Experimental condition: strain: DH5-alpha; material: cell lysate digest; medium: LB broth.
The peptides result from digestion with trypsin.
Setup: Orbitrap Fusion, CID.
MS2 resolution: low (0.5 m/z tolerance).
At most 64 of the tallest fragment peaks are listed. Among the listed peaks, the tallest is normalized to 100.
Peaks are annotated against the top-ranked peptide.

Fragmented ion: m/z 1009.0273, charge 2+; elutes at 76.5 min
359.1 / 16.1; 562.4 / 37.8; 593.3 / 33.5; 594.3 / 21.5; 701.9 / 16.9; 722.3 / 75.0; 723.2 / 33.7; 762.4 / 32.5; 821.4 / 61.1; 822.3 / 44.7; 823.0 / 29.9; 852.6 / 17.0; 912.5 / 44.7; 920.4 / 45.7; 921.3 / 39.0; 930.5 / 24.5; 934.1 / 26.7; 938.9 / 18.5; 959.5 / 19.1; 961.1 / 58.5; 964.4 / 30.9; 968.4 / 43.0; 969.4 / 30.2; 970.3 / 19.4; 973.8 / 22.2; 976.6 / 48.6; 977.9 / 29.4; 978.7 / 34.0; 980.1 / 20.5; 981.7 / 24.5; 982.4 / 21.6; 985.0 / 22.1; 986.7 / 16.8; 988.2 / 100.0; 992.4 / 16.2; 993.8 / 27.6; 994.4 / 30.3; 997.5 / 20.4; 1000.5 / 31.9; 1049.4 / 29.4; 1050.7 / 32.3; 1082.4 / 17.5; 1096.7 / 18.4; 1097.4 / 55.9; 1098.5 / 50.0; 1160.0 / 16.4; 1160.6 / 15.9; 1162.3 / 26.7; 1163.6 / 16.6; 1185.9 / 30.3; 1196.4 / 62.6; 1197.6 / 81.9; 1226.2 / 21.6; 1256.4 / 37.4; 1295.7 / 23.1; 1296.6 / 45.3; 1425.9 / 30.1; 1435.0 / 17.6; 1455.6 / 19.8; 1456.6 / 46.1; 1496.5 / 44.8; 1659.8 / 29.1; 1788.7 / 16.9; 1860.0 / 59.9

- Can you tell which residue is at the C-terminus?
  K, that is, lysine.

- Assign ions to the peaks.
  y2	562.4
y4	762.4
y6	920.4
y7	1049.4
y8	1196.4
y9	1295.7
b1	359.1
b3	593.3
b4	722.3
b5	821.4
b6	968.4
b7	1097.4
b11	1455.6
b4 13C	723.2
b6 13C	969.4

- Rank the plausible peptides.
  [TMT6plex]-EYAEVFEGTAEWK[TMT6plex]
Match probability: 0.99

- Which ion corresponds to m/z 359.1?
  You are looking at b1 at m/z 359.1, which corresponds to the first residue (E), charge 1+.